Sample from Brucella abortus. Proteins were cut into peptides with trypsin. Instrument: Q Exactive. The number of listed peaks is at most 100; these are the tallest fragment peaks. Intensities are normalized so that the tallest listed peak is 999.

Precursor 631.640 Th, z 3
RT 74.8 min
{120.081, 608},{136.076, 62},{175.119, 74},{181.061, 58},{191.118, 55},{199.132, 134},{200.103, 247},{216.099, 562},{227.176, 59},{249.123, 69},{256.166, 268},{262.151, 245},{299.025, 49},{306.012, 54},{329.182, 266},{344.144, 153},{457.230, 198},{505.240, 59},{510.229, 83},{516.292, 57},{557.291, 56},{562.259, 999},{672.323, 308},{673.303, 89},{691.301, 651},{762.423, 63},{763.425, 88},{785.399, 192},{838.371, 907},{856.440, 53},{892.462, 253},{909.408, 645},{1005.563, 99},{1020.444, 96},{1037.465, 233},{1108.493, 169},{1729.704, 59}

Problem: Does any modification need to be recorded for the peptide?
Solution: None to report.

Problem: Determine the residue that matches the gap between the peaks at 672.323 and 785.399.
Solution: The peaks are 113.076 apart, matching leucine or isoleucine (L/I) with residue mass 113.084.

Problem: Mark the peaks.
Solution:
mz,ion
175.119,y1
262.151,y2
505.240,y4
562.259,y5
691.301,y6
838.371,y7
909.408,y8
1037.465,y9
1108.493,y10
216.099,b2
329.182,b3
557.291,b5
672.323,b6
785.399,b7
856.440,b8
1020.444,y9-NH3
510.229,y9-H2O²⁺
200.103,internal-AQ
227.176,internal-LL
344.144,internal-LDD
457.230,internal-LLDD
120.081,Imm-F

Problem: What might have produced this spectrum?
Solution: SQLLDDIAQAFEGNESR
Confidence: confident, 99%
Competing matches: none close

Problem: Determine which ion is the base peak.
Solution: The annotation at m/z 562.259 is y5, which stands for the last 5 residues (GNESR), charge 1+.